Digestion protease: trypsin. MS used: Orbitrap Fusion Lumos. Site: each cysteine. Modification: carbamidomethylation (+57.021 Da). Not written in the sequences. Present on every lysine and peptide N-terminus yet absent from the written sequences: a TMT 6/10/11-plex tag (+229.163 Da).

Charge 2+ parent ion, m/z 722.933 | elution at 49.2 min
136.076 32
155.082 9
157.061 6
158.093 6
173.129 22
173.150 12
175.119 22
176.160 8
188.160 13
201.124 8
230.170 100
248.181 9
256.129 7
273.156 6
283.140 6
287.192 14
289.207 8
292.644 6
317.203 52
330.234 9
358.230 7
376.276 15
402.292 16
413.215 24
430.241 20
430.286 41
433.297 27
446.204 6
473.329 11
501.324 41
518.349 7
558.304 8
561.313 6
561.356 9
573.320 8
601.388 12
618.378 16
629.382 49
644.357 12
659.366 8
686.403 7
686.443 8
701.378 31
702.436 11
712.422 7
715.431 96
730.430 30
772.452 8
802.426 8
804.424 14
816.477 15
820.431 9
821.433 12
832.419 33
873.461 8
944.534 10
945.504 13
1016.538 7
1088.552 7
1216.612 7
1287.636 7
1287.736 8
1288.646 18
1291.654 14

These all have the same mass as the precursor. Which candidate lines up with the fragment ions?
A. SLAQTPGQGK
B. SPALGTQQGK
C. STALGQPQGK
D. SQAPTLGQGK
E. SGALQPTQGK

A. Matching b and y ions: 12 for A, 4 for B, 4 for C, 5 for D and 5 for E.

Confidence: near certain, 99%
Marked peaks: int PG 155.082; intact tag 230.170; int TPG 256.129; int PGQ 283.140; a1 289.207; b1 317.203; y1 376.276; a2 402.292; b2 430.286; y2 433.297; a3 473.329; b3 501.324; y3 561.356; a4 601.388; y4 618.378; b4 629.382; a5 702.436; b5-H2O 712.422; y5 715.431; b5 730.430; y6 816.477; y7 944.534